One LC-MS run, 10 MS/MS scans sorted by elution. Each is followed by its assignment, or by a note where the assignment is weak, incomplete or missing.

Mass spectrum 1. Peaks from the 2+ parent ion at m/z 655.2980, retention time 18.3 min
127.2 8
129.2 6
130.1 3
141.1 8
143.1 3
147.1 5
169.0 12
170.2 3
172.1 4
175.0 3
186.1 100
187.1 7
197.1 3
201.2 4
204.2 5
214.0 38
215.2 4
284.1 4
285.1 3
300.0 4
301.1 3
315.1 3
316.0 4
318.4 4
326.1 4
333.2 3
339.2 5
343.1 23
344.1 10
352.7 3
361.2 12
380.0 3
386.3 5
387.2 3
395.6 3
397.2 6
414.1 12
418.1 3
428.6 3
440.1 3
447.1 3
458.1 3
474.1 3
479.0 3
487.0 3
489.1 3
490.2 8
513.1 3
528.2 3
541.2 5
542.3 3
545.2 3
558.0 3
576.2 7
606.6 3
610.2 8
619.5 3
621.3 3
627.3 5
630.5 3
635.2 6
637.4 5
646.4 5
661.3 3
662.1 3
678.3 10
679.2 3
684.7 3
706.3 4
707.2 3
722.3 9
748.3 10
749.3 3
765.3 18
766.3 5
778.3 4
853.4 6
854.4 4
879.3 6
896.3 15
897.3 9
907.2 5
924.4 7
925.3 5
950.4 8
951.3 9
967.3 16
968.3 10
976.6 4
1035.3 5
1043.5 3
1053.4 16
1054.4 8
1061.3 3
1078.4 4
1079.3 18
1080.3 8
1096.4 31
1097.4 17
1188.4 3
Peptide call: NVEAMSGMEGR(cit)K (confidence 85%); alternatively none of these (confidence 15%)
Precursor error: +0.9 ppm
Precursor neutral mass: 1308.581 Da
Ion assignments: y1 = 147.1, a2 = 186.1, b2-NH3 = 197.1, b2 = 214.0, a3 = 315.1, b3-NH3 = 326.1, b3 = 343.1, y3 = 361.2, a4 = 386.3, b4-NH3 = 397.2, b4 = 414.1, y4 = 490.2, b5-NH3 = 528.2, b5 = 545.2, y5 = 621.3, y6 = 678.3, y6 M+1 = 679.2, y7-NH3 = 748.3, y7-NH3 M+1 = 749.3, y7 = 765.3, y7 M+1 = 766.3, y8-NH3 = 879.3, y8 = 896.3, y8 M+1 = 897.3, y9 = 967.3, y9 M+1 = 968.3, y10-H2O = 1078.4, y10-NH3 = 1079.3, y10-NH3 M+1 = 1080.3, y10 = 1096.4, y10 M+1 = 1097.4

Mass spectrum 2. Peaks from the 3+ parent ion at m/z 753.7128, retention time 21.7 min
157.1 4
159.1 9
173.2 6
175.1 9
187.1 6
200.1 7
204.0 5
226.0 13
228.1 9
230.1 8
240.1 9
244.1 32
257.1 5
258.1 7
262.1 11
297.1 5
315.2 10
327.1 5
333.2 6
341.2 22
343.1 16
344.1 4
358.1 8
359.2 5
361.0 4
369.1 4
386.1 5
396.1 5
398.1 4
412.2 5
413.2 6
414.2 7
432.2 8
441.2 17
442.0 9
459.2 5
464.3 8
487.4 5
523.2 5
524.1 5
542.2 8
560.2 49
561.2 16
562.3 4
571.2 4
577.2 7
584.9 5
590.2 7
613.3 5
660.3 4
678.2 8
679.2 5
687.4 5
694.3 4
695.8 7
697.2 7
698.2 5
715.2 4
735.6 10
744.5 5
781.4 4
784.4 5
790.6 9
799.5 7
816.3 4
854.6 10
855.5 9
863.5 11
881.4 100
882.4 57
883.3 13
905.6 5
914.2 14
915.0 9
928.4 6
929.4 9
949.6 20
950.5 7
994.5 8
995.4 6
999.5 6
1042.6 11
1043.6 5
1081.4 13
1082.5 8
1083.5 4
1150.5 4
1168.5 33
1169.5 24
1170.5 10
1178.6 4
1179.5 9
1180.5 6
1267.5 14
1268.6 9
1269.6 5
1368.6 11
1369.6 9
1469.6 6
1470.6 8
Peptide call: SSSVATQQTTVSSIPSHPSTAGK picked at isotope +1 (confidence 90%)
Precursor neutral mass: 2258.117 Da (M+1 peak)
Ion assignments: b2-H2O = 157.1, b2 = 175.1, y2-NH3 = 187.1, y2 = 204.0, b3-H2O = 244.1, y3-H2O = 257.1, y3-NH3 = 258.1, b3 = 262.1, b4-H2O = 343.1, y4-H2O = 358.1, b5-H2O = 414.2, b5 = 432.2, y9++ = 441.2, y6-H2O = 542.2, y6 = 560.2, y6 M+1 = 561.2, y12++ = 584.9, y15++ = 735.6, b16++ = 781.4, y8 = 784.4, y16-H2O++ = 790.6, y16++ = 799.5, y17++ = 863.5, y9 = 881.4, y9 M+1 = 882.4, y18++ = 914.2, y19++ = 949.6, y10 = 994.5, y10 M+1 = 995.4, y21++ = 1042.6, y11 = 1081.4, y11 M+1 = 1082.5, y12-H2O = 1150.5, y12 = 1168.5, y12 M+1 = 1169.5, y13 = 1267.5, y13 M+1 = 1268.6, y14 = 1368.6, y14 M+1 = 1369.6, y15 = 1469.6

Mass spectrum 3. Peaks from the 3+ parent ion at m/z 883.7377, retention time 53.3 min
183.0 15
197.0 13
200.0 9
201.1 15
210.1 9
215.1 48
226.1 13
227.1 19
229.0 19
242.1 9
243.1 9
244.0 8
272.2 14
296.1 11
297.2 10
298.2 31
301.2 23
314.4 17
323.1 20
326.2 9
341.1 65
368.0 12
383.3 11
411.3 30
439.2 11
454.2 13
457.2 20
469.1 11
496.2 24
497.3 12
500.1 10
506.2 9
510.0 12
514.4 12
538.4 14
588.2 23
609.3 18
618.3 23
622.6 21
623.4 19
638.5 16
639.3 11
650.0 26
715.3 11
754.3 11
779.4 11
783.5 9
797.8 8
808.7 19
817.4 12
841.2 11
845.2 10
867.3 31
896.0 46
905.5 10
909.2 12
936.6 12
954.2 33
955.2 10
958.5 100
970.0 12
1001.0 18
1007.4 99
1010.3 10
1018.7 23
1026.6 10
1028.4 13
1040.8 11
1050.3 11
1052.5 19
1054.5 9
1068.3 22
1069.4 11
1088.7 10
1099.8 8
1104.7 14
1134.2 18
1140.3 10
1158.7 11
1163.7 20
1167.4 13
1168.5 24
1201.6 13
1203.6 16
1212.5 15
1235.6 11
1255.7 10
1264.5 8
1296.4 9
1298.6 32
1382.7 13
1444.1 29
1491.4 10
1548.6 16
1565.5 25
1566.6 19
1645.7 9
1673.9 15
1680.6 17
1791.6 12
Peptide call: ELAAEVEVQDGPNEDGEMFMRPGK picked at isotope +1 (confidence 75%); alternatively ELAAEVEVQDGPN(deam)EDGEMFMRPGK (confidence 10%); alternatively none of these (confidence 15%)
Precursor neutral mass: 2648.191 Da (M+1 peak)
Ion assignments (first sequence): a2 = 215.1, b2 = 243.1, b3-H2O = 296.1, y3 = 301.2, y4-H2O = 439.2, y4 = 457.2, b5-H2O = 496.2, y5 = 588.2, y13++ = 754.3, b8 = 841.2, y17++ = 954.2, y18++ = 1018.7, y9 = 1052.5, y19++ = 1068.3, y10 = 1167.4, y21++ = 1168.5, y22++ = 1203.6, y11 = 1296.4

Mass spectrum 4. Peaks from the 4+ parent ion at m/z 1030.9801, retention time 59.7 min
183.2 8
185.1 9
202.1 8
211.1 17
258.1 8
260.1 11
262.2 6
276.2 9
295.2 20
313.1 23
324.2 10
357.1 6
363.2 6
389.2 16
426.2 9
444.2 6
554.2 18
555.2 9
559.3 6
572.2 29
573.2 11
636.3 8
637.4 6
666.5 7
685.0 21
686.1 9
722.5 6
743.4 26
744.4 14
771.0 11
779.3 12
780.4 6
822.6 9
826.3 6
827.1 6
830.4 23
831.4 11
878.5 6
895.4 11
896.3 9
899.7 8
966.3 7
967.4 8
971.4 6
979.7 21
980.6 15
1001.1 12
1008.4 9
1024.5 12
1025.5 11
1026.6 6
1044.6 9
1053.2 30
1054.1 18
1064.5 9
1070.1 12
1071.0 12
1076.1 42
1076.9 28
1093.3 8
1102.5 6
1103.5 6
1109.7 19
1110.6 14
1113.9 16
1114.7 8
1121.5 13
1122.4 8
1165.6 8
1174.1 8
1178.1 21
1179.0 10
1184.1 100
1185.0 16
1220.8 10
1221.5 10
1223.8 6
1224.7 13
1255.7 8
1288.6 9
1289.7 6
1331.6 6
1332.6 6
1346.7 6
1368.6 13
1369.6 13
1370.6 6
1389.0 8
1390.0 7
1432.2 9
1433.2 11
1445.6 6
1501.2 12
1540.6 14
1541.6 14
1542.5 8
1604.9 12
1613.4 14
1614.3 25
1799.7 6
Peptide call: SGDPSQPLLPQHSSLETQ(deam)LFC(cam)EQGDGGTEGHSPSGILEK (confidence 30%); alternatively SGDPSQPLLPQHSSLETQLFC(cam)EQ(deam)GDGGTEGHSPSGILEK (confidence 30%); alternatively SGDPSQPLLPQHSSLETQLFC(cam)EQGDGGTEGHSPSGILEK picked at isotope +1 (confidence 25%); alternatively none of these (confidence 15%)
Precursor neutral mass: 4119.891 Da
Ion assignments (first sequence): y2-H2O = 258.1, b3 = 260.1, y2 = 276.2, b4 = 357.1, y3 = 389.2, b5-H2O = 426.2, b5 = 444.2, b6-H2O = 554.2, y5 = 559.3, b6 = 572.2, b6 M+1 = 573.2, y14++ = 685.0, y7 = 743.4, y7 M+1 = 744.4, y16++ = 771.0, y8 = 830.4, y8 M+1 = 831.4, b9 = 895.4, y9 = 967.4, y19++ = 979.7, y10 = 1024.5, y20++ = 1053.2, y30+++ = 1076.1, b11-H2O = 1102.5, b11-NH3 = 1103.5, y21++ = 1109.7, y31+++ = 1113.9, y22++ = 1174.1, y33+++ = 1184.1, y23++ = 1224.7, y35+++ = 1255.7, y14 = 1368.6, y14 M+1 = 1369.6, y26++ = 1389.0, y28++ = 1501.2, y16 = 1540.6, y16 M+1 = 1541.6

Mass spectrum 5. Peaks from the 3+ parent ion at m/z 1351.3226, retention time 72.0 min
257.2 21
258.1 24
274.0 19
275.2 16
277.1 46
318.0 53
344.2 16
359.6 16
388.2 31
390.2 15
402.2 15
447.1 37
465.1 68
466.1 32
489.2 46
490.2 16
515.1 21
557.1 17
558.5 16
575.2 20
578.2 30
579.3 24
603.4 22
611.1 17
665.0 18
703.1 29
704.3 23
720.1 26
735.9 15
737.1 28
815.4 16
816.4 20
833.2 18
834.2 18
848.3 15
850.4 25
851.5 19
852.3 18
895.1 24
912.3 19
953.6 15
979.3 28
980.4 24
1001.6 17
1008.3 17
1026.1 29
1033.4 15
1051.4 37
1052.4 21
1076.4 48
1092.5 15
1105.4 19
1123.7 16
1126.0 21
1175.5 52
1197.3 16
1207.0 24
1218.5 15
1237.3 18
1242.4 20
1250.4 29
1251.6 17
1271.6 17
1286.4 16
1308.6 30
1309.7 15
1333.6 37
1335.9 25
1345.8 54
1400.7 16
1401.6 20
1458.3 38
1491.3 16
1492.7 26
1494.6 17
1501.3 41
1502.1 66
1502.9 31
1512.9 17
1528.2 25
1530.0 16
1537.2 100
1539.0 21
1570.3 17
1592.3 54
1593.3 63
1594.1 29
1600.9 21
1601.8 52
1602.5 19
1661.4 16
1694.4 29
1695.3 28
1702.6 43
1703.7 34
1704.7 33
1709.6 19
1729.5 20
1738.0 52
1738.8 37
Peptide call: unidentified
Precursor neutral mass: 4050.946 Da

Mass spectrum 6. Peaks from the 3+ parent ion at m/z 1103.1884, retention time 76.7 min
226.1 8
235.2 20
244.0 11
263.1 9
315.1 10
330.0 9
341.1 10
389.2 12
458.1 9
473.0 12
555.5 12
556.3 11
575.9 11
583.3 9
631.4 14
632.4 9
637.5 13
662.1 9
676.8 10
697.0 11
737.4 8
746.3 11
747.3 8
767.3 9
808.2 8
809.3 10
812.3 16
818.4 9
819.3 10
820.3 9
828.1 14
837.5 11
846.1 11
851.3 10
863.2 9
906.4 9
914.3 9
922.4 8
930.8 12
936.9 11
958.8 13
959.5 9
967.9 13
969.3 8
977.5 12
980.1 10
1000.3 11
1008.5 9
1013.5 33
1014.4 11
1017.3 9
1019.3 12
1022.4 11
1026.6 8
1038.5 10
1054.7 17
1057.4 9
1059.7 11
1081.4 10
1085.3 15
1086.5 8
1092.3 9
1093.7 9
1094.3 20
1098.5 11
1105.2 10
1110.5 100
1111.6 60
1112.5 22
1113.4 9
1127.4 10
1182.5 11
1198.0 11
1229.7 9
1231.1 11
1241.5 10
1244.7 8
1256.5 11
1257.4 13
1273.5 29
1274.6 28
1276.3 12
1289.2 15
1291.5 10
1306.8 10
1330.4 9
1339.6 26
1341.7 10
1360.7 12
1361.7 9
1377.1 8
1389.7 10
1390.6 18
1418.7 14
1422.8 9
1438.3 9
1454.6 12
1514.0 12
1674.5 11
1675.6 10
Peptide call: YVGFDSWDKYQMGDQNVYPGPIDNSGLLK picked at isotope +1 (confidence 90%)
Precursor neutral mass: 3306.543 Da (M+1 peak)
Ion assignments: b2 = 263.1, y6 = 631.4, y12++ = 637.5, y7 = 746.3, y15++ = 808.2, b16++ = 967.9, y10 = 1013.5, y10 M+1 = 1014.4, b9-NH3 = 1081.4, b9 = 1098.5, y20++ = 1105.2, y11 = 1110.5, y11 M+1 = 1111.6, y12 = 1273.5, y12 M+1 = 1274.6, b11 = 1389.7

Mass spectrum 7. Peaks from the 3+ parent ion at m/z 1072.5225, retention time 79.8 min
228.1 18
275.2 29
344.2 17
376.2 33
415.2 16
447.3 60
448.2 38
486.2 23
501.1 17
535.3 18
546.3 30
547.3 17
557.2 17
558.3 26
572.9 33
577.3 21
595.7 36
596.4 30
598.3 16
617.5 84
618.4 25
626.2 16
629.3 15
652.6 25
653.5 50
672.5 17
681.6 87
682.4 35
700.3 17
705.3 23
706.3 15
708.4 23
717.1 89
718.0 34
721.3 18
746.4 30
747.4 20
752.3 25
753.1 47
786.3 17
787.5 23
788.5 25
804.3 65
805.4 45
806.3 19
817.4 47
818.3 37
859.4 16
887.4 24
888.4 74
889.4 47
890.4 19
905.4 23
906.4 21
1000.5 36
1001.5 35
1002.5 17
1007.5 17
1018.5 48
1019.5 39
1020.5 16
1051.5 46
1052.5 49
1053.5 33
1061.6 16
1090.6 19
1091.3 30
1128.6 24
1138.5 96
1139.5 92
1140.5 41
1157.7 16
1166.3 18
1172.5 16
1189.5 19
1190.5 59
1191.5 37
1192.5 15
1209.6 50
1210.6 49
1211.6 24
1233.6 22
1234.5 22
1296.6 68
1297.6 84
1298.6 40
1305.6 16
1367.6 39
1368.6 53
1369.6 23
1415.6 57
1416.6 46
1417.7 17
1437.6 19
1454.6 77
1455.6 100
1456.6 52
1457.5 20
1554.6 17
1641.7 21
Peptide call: YGVQEQ(deam)VTISGAAGAAASVSASASYAAEAVATGAK (confidence 40%); alternatively YGVQEQVTISGAAGAAASVSASASYAAEAVATGAK picked at isotope +1 (confidence 15%); alternatively none of these (confidence 45%)
A deamidated peptide is hard to tell from a heavier isotope of the unmodified one.
Precursor neutral mass: 3214.546 Da
Ion assignments (first sequence): y3 = 275.2, y4 = 376.2, y5 = 447.3, y6 = 546.3, b5 = 577.3, y7 = 617.5, y7 M+1 = 618.4, y8 = 746.4, b17++ = 788.5, y9 = 817.4, y10 = 888.4, y10 M+1 = 889.4, y11 = 1051.5, y12 = 1138.5, y13 = 1209.6, b12 = 1234.5, y14 = 1296.6, b13 = 1305.6, y15 = 1367.6, y16-NH3 = 1437.6, y16 = 1454.6

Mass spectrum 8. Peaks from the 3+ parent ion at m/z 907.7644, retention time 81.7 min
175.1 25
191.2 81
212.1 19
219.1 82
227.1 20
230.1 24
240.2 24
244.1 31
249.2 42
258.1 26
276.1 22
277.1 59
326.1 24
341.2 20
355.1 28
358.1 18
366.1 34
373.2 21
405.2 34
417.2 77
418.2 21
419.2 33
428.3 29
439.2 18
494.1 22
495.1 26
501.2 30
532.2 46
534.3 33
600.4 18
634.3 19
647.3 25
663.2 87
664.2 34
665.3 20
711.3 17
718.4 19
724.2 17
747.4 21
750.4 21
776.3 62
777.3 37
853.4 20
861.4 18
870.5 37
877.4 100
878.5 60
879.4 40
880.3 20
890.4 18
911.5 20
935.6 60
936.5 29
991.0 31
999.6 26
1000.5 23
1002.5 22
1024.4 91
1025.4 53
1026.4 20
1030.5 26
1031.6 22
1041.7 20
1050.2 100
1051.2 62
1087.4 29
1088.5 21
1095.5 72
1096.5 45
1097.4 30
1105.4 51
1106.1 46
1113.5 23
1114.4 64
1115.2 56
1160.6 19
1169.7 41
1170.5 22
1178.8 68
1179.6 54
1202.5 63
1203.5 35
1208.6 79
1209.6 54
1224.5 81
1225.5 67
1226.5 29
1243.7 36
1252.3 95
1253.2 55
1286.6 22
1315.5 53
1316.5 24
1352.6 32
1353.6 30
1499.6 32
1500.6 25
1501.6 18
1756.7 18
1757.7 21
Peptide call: SMFEQTQIQEFKEAFTIMDQNR (confidence 99%)
Precursor error: +5.1 ppm
Precursor neutral mass: 2720.271 Da
Ion assignments: y1 = 175.1, b2 = 219.1, b3 = 366.1, y3 = 417.2, y3 M+1 = 418.2, y7++ = 439.2, b4 = 495.1, y4 = 532.2, y5 = 663.2, y5 M+1 = 664.2, b6 = 724.2, y12++ = 750.4, y6 = 776.3, y6 M+1 = 777.3, y7 = 877.4, y7 M+1 = 878.5, y15++ = 935.6, y16++ = 999.6, y8 = 1024.4, y8 M+1 = 1025.4, b17++ = 1030.5, y17++ = 1050.2, y9 = 1095.5, y9 M+1 = 1096.5, y18++ = 1114.4, y19++ = 1178.8, y10 = 1224.5, y10 M+1 = 1225.5, y20++ = 1252.3, y11 = 1352.6, y11 M+1 = 1353.6, y12 = 1499.6, y12 M+1 = 1500.6, y14 = 1756.7, y14 M+1 = 1757.7

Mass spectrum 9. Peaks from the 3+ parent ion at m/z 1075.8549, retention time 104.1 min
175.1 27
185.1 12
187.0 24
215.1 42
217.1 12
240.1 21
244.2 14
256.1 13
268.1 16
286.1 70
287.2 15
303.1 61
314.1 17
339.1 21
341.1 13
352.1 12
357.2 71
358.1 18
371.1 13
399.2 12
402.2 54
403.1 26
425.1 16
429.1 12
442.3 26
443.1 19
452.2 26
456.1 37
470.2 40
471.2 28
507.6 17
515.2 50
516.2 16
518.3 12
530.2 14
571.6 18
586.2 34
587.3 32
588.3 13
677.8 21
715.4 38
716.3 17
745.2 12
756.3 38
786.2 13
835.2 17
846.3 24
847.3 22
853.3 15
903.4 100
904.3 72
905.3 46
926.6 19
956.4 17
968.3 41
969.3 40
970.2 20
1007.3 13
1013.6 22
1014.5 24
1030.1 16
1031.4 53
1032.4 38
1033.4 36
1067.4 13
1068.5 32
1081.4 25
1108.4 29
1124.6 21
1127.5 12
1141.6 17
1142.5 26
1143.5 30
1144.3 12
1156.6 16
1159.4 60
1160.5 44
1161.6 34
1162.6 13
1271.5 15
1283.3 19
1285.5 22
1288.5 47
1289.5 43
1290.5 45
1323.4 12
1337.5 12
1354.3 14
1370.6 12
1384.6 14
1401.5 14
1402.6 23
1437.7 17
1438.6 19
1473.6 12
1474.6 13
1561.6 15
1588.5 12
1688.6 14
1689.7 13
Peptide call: TLAALPDQDSFYDVTDALEQQGMEALVQR picked at isotope +1 (confidence 75%); alternatively TLAALPDQ(deam)DSFYDVTDALEQQGMEALVQR (confidence 10%); alternatively none of these (confidence 15%)
A deamidated peptide is hard to tell from a heavier isotope of the unmodified one.
Precursor neutral mass: 3224.543 Da (M+1 peak)
Ion assignments (first sequence): y1 = 175.1, a2 = 187.0, b2 = 215.1, b3-H2O = 268.1, b3 = 286.1, y2 = 303.1, b4-H2O = 339.1, b4 = 357.2, b4 M+1 = 358.1, y3 = 402.2, a5 = 442.3, b5-H2O or y8++ = 452.2, b5 = 470.2, y4 = 515.2, y4 M+1 = 516.2, y5 = 586.2, y6 = 715.4, y6 M+1 = 716.3, y7 = 846.3, y8 = 903.4, y8 M+1 = 904.3, y9-NH3 = 1014.5, y9 = 1031.4, y9 M+1 = 1032.4, b11-NH3 or y10-NH3 = 1142.5, y10 or b11 = 1159.4, y11-NH3 = 1271.5, y11 = 1288.5, y11 M+1 = 1289.5, y12-NH3 = 1384.6, y12 = 1401.5, b13 = 1437.7, b13 M+1 = 1438.6, y15 = 1688.6, y15 M+1 = 1689.7

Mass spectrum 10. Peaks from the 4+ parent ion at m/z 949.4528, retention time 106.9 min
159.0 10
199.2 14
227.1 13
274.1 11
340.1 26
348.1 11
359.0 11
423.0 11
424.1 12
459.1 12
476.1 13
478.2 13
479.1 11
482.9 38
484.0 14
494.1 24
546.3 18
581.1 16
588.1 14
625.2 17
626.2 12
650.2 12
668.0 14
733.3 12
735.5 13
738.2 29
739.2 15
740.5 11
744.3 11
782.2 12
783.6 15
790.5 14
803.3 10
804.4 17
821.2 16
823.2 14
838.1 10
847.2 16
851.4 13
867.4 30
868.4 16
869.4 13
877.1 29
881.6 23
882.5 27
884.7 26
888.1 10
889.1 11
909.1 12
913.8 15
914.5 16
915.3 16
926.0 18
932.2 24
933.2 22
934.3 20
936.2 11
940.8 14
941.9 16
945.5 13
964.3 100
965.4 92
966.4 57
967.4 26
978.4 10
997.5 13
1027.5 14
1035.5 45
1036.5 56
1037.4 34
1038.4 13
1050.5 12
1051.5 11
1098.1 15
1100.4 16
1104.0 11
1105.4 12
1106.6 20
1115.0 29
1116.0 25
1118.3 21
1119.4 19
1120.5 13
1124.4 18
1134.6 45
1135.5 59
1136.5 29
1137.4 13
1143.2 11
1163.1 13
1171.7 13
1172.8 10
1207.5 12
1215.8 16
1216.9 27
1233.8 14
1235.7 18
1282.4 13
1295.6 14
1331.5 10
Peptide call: DSYGASSPWC(cam)DYQLRPNFTIAMVVAPELFTTEK picked at isotope +1 (confidence 70%); alternatively DSYGASSPWC(cam)DYQLR(cit)PNFTIAMVVAPELFTTEK (confidence 10%); alternatively DSYGASSPWC(cam)DYQLRPN(deam)FTIAMVVAPELFTTEK (confidence 5%); alternatively none of these (confidence 15%)
Precursor neutral mass: 3793.782 Da (M+1 peak)
Ion assignments (first sequence): imm(W) = 159.0, b5-H2O or b9++ = 476.1, y4 = 478.2, y8++ = 482.9, b5 = 494.1, b6 = 581.1, y5 = 625.2, b7-H2O = 650.2, y6 = 738.2, y6 M+1 = 739.2, y7 = 867.4, y7 M+1 = 868.4, y8 = 964.3, y9 = 1035.5, y10 = 1134.6

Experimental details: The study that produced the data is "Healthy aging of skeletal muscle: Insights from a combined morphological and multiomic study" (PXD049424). Sample origin: Homo sapiens. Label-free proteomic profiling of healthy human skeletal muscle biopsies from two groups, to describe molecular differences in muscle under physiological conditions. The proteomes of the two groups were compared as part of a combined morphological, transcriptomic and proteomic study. Cryosections lysed in SDS buffer with sonication, reduced (TCEP), alkylated (IAA), S-Trap trypsin digestion; nano-LC C18 120 min gradient, DIA acquisition on Orbitrap with iRT standards; MaxQuant library-based LFQ. Sample conditions: material: skeletal muscle biopsy; clinical group: healthy (no neuromuscular disorder); extract: whole tissue protein lysate, tryptic digest. The proteins underwent trypsin digestion. Tandem mass spectra were obtained on Orbitrap Fusion Lumos by means of HCD fragmentation. Expect fragment mass errors of up to 0.5 m/z.